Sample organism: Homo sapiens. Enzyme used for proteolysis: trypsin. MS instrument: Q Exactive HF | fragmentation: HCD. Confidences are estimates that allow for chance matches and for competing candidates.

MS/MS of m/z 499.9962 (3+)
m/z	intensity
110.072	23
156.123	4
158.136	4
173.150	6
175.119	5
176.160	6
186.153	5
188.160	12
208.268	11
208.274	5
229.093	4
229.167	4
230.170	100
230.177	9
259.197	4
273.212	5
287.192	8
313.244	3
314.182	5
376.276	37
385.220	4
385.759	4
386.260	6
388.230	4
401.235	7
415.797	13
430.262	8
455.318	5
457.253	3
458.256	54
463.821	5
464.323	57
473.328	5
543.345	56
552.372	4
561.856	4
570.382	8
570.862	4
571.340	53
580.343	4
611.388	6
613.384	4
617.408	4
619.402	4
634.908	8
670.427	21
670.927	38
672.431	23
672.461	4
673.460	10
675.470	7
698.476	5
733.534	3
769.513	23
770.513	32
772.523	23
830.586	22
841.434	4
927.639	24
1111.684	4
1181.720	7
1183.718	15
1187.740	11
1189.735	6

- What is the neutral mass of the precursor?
  The value is 1496.967 Da, the product of (m/z − 1.00728) and 3.

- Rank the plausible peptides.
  {"[TMT6plex]-GGGGLPPK[TMT6plex]K[TMT6plex]": "99%"}

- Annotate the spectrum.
  y1 = 376.276, y2 = 733.534, y3 = 830.586, y3++ = 415.797, y4 = 927.639, y4++ = 464.323, b1 = 287.192, b3 = 401.235, b4 = 458.256, b5 = 571.340, b8++ = 561.856, a1 = 259.197, a4 = 430.262, a5 = 543.345, int(PPK[TMT6plex]) = 552.372, cleaved tag = 230.170